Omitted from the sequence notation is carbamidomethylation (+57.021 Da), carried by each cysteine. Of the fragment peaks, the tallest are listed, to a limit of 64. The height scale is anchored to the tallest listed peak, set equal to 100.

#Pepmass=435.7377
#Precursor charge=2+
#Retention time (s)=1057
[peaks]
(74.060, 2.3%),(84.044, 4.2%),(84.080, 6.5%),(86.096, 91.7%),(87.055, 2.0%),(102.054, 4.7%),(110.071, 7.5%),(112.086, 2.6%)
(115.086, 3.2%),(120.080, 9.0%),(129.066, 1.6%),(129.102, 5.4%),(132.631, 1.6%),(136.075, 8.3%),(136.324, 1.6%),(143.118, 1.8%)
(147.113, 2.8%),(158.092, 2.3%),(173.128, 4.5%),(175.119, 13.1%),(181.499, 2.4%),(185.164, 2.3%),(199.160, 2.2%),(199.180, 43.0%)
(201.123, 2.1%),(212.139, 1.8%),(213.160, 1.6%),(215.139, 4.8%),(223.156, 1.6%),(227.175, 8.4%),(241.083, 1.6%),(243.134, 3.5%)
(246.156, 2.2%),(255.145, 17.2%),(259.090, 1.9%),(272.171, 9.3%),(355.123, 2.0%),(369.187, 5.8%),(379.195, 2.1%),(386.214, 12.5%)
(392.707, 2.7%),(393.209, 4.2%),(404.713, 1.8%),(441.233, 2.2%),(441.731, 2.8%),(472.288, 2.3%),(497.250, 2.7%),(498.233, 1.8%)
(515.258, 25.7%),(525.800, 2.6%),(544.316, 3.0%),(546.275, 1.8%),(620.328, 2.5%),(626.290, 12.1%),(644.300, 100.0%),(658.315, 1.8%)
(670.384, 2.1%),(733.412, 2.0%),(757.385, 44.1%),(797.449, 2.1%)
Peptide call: LLEENPR (near certain, 99%)
Chemical formula: C37H63N11O13
Explained intensity: 79%
Bond coverage: 6 of 6
Protein match: NADH:ubiquinone reductase (non-electrogenic) (NDH2-I, A0A125YSM7)
Protein positions: 327-333
Protein's organism: Toxoplasma gondii
Stretches of unproven order: none
Fragment ions: y_5 = 644.300, immonium L/I = 86.096, y_6 = 757.385, a_2 = 199.180, y_4 = 515.258, y_2-NH3 = 255.145, y_1 = 175.119, y_3 = 386.214, y_5-H2O = 626.290, y_2 = 272.171, b_2 = 227.175, y_3-NH3 = 369.187, int(LE-CO) = 215.139, immonium E = 102.054, immonium E-H2O = 84.044, int(LE) = 243.134, y_4-H2O = 497.250, immonium R-NH3 = 112.086, y_1-NH3 = 158.092, y_6++ = 379.195, immonium N = 87.055, y_4-NH3 = 498.233

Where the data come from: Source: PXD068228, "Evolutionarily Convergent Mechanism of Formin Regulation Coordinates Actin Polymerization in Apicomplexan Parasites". Source organism: Toxoplasma gondii ME49. Conditions of this sample: strain: ME49; extract: in-gel tryptic digest. Enzyme: trypsin. MS/MS acquired on Orbitrap Eclipse.